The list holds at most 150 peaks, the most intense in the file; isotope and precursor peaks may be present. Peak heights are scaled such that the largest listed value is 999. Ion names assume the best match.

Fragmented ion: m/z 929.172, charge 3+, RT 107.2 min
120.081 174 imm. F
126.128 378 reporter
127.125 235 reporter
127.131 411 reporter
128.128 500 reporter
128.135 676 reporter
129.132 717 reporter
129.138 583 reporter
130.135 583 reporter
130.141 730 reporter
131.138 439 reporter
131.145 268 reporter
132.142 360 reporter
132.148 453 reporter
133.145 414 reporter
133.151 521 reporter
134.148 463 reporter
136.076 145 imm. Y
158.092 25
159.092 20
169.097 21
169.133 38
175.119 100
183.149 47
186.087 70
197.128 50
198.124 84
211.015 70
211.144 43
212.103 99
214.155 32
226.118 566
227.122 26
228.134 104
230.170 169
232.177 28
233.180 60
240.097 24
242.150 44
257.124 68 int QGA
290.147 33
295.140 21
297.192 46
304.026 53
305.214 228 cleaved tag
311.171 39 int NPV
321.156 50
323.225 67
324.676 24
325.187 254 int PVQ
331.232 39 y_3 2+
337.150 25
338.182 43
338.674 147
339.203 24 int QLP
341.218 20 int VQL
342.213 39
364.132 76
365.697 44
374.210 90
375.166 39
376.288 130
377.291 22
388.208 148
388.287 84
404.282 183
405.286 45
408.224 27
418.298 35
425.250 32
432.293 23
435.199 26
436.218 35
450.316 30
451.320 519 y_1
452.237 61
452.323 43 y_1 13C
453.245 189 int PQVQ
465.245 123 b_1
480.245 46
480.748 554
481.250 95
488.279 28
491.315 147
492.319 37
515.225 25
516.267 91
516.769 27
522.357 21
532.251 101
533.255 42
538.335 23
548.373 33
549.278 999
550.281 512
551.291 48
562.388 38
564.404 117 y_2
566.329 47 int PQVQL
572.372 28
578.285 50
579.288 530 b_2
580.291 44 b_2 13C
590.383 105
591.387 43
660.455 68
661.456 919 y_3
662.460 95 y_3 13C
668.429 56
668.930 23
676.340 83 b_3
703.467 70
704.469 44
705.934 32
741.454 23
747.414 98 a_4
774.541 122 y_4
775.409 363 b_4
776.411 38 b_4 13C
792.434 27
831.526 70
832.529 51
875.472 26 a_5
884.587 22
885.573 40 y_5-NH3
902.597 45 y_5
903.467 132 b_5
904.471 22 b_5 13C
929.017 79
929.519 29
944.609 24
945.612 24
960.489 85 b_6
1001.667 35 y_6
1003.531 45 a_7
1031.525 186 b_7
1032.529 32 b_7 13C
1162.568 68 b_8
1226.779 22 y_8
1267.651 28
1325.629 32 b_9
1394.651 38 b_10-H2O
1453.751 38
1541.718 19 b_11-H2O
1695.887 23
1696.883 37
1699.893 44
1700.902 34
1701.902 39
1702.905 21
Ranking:
1) (tmtpro)-C(cam)NPVQGAMYSFPQVQLPLK(tmtpro) 0.99
PTMs: a TMTpro tag on the N-terminus, carbamidomethylation on C1 and a TMTpro tag on K19
Calculated monoisotopic mass: 2784.4952 Da
Matched intensity: 64%
Bonds covered: 16 of 18
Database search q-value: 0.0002
Source protein: Alanine aminotransferase 1 (Gpt, P25409)
Measured neutral mass: 2784.494 Da
Residues whose order the peaks leave open: S10-F11, P12-Q13

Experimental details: The sample analysed here came from Rattus norvegicus. Sample conditions: strain: Wistar (RjHan:WI), male; material: liver; fraction: 1. Digestion of the proteins employed trypsin. The instrument was Q Exactive HF, and the fragmentation method was HCD.